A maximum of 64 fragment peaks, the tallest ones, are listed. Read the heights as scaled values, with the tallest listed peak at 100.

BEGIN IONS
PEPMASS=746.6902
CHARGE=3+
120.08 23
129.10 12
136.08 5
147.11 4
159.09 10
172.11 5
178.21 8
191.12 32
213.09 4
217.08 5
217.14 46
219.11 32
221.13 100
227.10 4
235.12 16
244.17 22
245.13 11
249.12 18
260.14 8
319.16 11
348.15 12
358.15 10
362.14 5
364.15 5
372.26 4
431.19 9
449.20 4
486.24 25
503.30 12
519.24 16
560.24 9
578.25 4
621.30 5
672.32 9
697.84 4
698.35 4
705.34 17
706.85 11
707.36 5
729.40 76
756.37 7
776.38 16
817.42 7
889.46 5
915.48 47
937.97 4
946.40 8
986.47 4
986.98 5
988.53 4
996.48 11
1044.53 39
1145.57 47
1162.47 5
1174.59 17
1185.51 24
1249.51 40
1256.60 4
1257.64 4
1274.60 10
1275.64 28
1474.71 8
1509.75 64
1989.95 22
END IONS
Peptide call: TFDTYTPHTGEVIASVAEGDK, probability 0.99
Mods: none
Molecular formula: C98H148N24O36
Neutral mass: 2237.049 Da
Order not shown by the fragments: T1-F2, T4-T6, G10-E11, S15-V16, A17-E18, G19-D20
Fragment matches:
147.11	y1
319.16	y3
519.24	y5
705.34	y7
776.38	y8
889.46	y9
988.53	y10
1174.59	y12
1275.64	y13
706.85	y14^2+
1509.75	y15
937.97	y18^2+
1989.95	y19
249.12	b2
364.15	b3
129.10	y1-18
1257.64	y13-18
697.84	y14-18^2+
698.35	y14-17^2+
986.47	y19-18^2+
221.13	a2
621.30	internal-PHTGEV
120.08	immonium F
136.08	immonium Y

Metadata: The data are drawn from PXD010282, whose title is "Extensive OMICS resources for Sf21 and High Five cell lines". Organisms in this study: Spodoptera frugiperda and Trichoplusia ni. Sample conditions: strain: High Five; material: cells; extract: tryptic peptides, high pH reversed-phase prefractionated; method: MaxQuant Andromeda peak list, HCD FTMS. Enzyme: trypsin. Fragment peaks have been charge-reduced to 1+ wherever their charge could be determined.